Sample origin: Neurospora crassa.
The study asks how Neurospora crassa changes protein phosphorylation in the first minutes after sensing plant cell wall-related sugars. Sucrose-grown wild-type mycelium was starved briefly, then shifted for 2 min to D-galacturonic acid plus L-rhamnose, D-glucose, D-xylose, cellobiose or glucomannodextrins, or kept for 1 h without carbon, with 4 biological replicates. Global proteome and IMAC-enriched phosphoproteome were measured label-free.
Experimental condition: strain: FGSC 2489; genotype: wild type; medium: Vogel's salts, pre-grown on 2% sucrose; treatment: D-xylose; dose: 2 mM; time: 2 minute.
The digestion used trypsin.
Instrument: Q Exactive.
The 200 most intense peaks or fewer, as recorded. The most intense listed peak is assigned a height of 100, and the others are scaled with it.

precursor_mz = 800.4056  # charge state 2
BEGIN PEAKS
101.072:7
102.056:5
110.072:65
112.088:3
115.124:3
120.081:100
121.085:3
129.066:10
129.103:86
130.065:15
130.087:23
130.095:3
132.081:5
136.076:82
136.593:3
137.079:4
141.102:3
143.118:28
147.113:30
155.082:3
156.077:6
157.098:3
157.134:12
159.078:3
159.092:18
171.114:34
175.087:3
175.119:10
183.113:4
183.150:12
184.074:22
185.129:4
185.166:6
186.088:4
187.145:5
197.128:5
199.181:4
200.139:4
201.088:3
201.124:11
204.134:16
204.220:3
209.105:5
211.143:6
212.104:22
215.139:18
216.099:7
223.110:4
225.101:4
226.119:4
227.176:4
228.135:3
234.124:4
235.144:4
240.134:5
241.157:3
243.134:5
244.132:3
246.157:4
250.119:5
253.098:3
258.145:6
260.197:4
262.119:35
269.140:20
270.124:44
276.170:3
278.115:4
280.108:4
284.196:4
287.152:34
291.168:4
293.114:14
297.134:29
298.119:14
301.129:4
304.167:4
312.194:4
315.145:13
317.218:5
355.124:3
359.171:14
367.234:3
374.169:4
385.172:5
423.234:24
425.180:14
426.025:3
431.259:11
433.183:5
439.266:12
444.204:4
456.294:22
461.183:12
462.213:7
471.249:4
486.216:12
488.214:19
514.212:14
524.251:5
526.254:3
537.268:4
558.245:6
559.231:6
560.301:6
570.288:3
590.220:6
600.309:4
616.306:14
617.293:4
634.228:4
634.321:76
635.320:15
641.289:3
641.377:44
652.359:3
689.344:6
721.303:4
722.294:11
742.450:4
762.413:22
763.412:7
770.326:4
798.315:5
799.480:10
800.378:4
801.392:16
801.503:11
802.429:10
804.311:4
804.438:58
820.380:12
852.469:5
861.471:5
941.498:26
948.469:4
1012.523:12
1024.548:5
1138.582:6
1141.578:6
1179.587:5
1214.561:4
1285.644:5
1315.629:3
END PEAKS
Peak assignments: 147.113 = y1 +K | 537.268 = y4 +NFE | 634.321 = y5 +P | 762.413 = y6 +K | 861.471 = y7 +V | 1024.548 = y8 +Y | 1138.582 = y9 +N | 1285.644 = y10 +F | 315.145 = b2 +QW | 462.213 = b3 +F | 129.103 = y1-H2O | 130.087 = y1-NH3 | 258.145 = y2-H2O | 616.306 = y5-H2O | 617.293 = y5-NH3 | 297.134 = b2-H2O | 298.119 = b2-NH3 | 444.204 = b3-H2O | 558.245 = b4-H2O | 559.231 = b4-NH3 | 721.303 = b5-H2O | 722.294 = b5-NH3 | 820.380 = b6-H2O | 948.469 = b7-H2O | 101.072 = a1 | 287.152 = a2 | 359.171 = PNF internal | 425.180 = FNY internal | 439.266 = VKPN internal | 488.214 = PNFE internal | 524.251 = FNYV internal | 102.056 = Imm-E | 120.081 = Imm-F | 136.076 = Imm-Y | 159.092 = Imm-W | 121.085 = Imm-F M+1 | 137.079 = Imm-Y M+1 | 635.320 = y5 M+1 | 763.412 = y6 M+1
Putative peptide: QWFNYVKPNFEK 99%
Monoisotopic mass: 1598.7882 Da
Error: +5.3 ppm
Share of listed intensity explained: 43%
Backbone bonds with an ion: 8 of 11
Taxon: Neurospora crassa
Observed mass: 1598.797 Da
Order not shown by the fragments: Q1-W2, N9-E11